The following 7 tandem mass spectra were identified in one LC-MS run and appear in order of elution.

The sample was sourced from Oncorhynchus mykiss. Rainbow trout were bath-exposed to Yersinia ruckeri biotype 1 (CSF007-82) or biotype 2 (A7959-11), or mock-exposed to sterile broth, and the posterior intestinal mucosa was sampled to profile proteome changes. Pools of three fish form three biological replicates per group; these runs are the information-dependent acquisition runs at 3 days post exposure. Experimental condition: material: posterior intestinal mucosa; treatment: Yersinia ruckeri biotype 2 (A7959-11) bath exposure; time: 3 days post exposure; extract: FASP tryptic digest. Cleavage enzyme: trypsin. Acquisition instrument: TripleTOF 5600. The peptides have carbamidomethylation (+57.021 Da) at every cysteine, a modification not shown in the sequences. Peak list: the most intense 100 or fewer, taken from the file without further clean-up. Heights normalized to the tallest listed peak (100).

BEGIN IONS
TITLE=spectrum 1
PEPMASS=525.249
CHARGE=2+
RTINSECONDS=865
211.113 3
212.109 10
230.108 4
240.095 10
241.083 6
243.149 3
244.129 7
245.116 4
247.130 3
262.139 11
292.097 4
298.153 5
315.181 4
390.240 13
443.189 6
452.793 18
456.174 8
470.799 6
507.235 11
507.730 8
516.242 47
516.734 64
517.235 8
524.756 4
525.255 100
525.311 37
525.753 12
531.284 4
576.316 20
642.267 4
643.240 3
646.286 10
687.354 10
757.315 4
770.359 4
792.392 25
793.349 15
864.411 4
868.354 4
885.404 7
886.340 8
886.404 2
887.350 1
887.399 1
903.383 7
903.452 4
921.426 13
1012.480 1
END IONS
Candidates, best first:
#1 QESEWKDK - confident
Elemental formula: C45H68N12O17 | Monoisotopic mass: 1048.4825 Da | Explained intensity: 47%
Fragment matches: 240.095 -> b2-H2O; 241.083 -> b2-NH3; 244.129 -> y2-H2O; 245.116 -> y2-NH3; 262.139 -> y2; 315.181 -> internal WK; 390.240 -> y3; 443.189 -> b7-H2O^2; 456.174 -> b4-H2O; 516.242 -> precursor-H2O^2; 516.734 -> precursor-NH3^2; 517.235 -> precursor-NH3^2 isotope; 576.316 -> y4; 643.240 -> b5-NH3; 687.354 -> y5-H2O; 770.359 -> b6-H2O; 792.392 -> y6; 903.383 -> b7; 921.426 -> y7

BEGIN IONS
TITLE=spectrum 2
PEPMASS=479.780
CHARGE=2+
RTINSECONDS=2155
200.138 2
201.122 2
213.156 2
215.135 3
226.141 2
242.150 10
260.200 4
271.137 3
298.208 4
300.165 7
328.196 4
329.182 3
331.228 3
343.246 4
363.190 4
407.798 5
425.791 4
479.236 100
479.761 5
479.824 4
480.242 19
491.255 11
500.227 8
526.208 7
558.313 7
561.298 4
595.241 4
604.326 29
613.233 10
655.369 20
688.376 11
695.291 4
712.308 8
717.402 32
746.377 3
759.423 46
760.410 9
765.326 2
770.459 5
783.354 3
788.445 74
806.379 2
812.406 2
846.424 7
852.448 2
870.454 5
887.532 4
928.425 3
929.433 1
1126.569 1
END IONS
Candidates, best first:
#1 AVALLQSEK - confident
Elemental formula: C42H75N11O14 | Monoisotopic mass: 957.5495 Da | Explained intensity: 32%
Fragment matches: 242.150 -> b3; 329.182 -> internal LQS; 363.190 -> y3; 491.255 -> y4; 604.326 -> y5; 717.402 -> y6; 788.445 -> y7; 887.532 -> y8

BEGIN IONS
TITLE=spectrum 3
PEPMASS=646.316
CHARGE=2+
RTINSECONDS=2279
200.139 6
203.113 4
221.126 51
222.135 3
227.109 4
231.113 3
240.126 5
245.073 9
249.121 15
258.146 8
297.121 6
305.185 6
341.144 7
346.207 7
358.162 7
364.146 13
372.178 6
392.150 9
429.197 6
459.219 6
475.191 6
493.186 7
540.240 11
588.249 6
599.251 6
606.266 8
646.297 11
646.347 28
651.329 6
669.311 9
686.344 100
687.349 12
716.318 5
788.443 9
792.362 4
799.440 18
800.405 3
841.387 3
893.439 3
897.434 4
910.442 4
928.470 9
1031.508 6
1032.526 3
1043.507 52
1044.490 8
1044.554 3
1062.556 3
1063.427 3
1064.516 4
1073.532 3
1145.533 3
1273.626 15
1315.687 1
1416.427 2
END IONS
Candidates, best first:
#1 TFDELPENAQK - confident
Elemental formula: C56H86N14O21 | Monoisotopic mass: 1290.6092 Da | Explained intensity: 64%
Fragment matches: 221.126 -> a2; 231.113 -> b2-H2O; 245.073 -> internal DE; 249.121 -> b2; 258.146 -> y2-NH3; 341.144 -> internal PEN; 346.207 -> y3; 358.162 -> internal DEL; 364.146 -> b3; 475.191 -> b4-H2O; 493.186 -> b4; 540.240 -> internal PENAQ; 606.266 -> b5; 669.311 -> y6-NH3; 686.344 -> y6; 687.349 -> y6 isotope; 799.440 -> y7; 910.442 -> y8-H2O; 928.470 -> y8; 1043.507 -> y9; 1145.533 -> b10

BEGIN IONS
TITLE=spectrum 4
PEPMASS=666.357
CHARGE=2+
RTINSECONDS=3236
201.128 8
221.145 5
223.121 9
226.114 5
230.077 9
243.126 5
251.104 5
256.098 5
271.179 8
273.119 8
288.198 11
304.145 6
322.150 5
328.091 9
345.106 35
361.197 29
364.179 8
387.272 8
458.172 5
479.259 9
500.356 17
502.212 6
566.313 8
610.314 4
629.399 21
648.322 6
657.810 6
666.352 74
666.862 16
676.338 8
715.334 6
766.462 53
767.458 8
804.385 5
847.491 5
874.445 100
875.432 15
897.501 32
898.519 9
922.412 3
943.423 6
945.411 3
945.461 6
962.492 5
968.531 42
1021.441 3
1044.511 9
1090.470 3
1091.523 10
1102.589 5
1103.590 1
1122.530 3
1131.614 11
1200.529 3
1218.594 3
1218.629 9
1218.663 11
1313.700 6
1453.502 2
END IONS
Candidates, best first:
#1 LSYAMHELVLR - confident
Elemental formula: C60H98N16O16S | Monoisotopic mass: 1330.7067 Da | Explained intensity: 34%
Fragment matches: 201.128 -> b2; 271.179 -> y2-NH3; 288.198 -> y2; 387.272 -> y3; 479.259 -> internal HELV; 500.356 -> y4; 566.313 -> y9^2; 629.399 -> y5; 766.462 -> y6; 897.501 -> y7; 945.461 -> b8; 968.531 -> y8; 1044.511 -> b9; 1131.614 -> y9; 1218.629 -> y10

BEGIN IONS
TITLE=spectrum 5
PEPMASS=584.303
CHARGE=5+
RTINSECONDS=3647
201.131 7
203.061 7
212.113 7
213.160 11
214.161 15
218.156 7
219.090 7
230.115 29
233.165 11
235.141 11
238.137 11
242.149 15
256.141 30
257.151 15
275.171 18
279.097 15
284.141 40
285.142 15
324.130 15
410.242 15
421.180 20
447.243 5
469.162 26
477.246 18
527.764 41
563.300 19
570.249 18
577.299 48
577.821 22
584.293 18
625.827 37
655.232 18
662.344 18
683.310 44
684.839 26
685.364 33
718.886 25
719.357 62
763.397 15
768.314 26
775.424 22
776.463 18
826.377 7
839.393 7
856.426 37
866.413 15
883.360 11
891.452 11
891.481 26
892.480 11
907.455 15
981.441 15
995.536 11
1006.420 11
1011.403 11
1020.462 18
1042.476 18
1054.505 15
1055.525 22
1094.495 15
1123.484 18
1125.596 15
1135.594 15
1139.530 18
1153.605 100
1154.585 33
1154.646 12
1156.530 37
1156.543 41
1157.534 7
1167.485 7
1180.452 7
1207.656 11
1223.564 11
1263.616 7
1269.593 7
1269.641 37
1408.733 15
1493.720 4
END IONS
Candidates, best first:
#1 TGALKPAHDYVPWIVINGEHTDDLQK - confident
Elemental formula: C132H201N35O40 | Monoisotopic mass: 2916.4770 Da | Explained intensity: 43%
Fragment matches: 230.115 -> b3; 242.149 -> internal GAL; 275.171 -> y2; 324.130 -> internal AHD; 421.180 -> internal PAHD; 527.764 -> b10^2; 570.249 -> y10-NH3^2; 577.299 -> b11^2; 625.827 -> b12^2; 683.310 -> internal PAHDYV; 684.839 -> y12^2; 719.357 -> y6; 775.424 -> b14^2; 839.393 -> y7-NH3; 856.426 -> y7; 891.481 -> b9; 892.480 -> b9 isotope; 1042.476 -> y9; 1135.594 -> b11-H2O; 1153.605 -> b11; 1156.530 -> y10; 1157.534 -> y10 isotope; 1269.593 -> y11; 1408.733 -> y25^2

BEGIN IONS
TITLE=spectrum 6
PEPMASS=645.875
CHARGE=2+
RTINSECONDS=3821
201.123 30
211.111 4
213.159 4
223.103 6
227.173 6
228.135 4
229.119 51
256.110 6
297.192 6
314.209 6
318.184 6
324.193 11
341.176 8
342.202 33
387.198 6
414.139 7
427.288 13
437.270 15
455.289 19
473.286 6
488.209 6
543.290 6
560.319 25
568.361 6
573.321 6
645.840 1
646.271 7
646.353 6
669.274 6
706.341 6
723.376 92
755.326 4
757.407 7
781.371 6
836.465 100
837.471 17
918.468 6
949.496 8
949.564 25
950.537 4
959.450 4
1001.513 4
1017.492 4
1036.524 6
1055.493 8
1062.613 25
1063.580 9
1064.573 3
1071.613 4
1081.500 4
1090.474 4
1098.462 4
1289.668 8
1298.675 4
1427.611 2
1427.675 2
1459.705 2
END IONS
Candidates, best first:
#1 EVLLLYSVQAR - confident
Elemental formula: C59H99N15O17 | Monoisotopic mass: 1289.7343 Da | Explained intensity: 71%
Fragment matches: 201.123 -> a2; 211.111 -> b2-H2O; 213.159 -> internal VL; 228.135 -> internal VQ; 229.119 -> b2; 314.209 -> a3; 324.193 -> b3-H2O; 342.202 -> b3; 437.270 -> b4-H2O; 455.289 -> b4; 473.286 -> y4; 543.290 -> y5-NH3; 560.319 -> y5; 568.361 -> b5; 706.341 -> y6-NH3; 723.376 -> y6; 836.465 -> y7; 837.471 -> y7 isotope; 949.564 -> y8; 1062.613 -> y9

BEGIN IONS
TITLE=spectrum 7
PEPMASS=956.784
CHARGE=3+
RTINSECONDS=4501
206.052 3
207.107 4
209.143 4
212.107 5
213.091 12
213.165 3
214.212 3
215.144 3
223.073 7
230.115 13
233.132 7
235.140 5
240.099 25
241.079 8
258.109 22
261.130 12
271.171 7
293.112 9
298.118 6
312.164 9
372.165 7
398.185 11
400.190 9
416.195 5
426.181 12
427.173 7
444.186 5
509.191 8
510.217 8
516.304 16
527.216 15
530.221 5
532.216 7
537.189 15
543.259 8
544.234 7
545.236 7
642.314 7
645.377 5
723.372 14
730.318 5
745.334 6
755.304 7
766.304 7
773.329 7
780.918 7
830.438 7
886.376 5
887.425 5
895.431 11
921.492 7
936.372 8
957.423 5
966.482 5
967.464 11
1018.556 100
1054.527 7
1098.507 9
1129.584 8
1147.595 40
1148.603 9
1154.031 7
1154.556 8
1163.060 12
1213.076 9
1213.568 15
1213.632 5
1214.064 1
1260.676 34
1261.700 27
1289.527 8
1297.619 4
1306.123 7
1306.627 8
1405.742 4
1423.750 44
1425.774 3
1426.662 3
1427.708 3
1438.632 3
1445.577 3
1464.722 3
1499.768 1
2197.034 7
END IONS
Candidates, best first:
#1 EQWTQYEEDVHYLEPYLEEVIR - confident
Elemental formula: C131H186N30O43 | Monoisotopic mass: 2867.3290 Da | Explained intensity: 56%
Fragment matches: 230.115 -> a2; 240.099 -> b2-H2O; 241.079 -> b2-NH3; 258.109 -> b2; 271.171 -> y2-NH3; 293.112 -> internal YE; 416.195 -> a3; 426.181 -> b3-H2O; 444.186 -> b3; 516.304 -> y4; 527.216 -> b4-H2O; 545.236 -> b4; 780.918 -> y12^2; 830.438 -> y13^2; 921.492 -> y7; 1018.556 -> y8; 1098.507 -> y17^2; 1129.584 -> y9-H2O; 1147.595 -> y9; 1148.603 -> y9 isotope; 1154.031 -> y18-NH3^2; 1213.076 -> y19^2; 1213.568 -> y19^2 isotope; 1214.064 -> y19^2 2nd isotope; 1260.676 -> y10; 1297.619 -> y20-NH3^2; 1306.123 -> y20^2; 1306.627 -> y20^2 isotope; 1405.742 -> y11-H2O; 1423.750 -> y11; 1445.577 -> b11